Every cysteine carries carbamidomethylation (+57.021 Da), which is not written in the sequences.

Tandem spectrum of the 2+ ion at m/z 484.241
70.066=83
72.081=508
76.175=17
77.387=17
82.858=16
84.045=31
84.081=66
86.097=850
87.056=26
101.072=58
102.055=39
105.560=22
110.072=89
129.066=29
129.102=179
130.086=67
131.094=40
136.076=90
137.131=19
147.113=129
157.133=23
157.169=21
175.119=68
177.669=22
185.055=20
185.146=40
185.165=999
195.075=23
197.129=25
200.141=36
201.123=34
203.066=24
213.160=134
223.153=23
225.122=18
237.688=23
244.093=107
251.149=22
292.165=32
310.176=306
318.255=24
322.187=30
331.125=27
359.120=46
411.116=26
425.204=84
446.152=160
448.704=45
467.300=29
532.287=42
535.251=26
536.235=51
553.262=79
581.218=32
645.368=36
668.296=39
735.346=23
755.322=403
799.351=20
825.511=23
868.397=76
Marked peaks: 147.11 [y1 +K], 310.18 [y2 +Y], 425.20 [y3 +D], 553.26 [y4 +Q], 668.30 [y5 +D], 755.32 [y6 +S], 868.40 [y7 +I], 213.16 [b2 +VI], 129.10 [y1-H2O], 130.09 [y1-NH3], 292.17 [y2-H2O], 535.25 [y4-H2O], 536.24 [y4-NH3], 185.17 [a2], 185.06 [int SD-H2O], 201.12 [int IS], 203.07 [int SD], 244.09 [int DQ], 331.13 [int SDQ], 359.12 [int DQD], 446.15 [int SDQD], 72.08 [immonium V], 84.05 [immonium Q-NH3], 84.08 [immonium K-NH3], 86.10 [immonium L/I], 101.07 [immonium Q], 136.08 [immonium Y]
Peptide: VISDQDYK - 99%
Mods: none
Molecular formula: C42H66N10O16
Calculated monoisotopic mass: 966.4658 Da
Intensity explained: 81%
Bond coverage: 7 of 7
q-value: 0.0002

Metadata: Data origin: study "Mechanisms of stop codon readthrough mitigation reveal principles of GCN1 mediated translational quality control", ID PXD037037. The study's record names Caenorhabditis elegans and Homo sapiens. The protease used was trypsin. The measurements used Q Exactive HF as the mass spectrometer and HCD for fragmentation.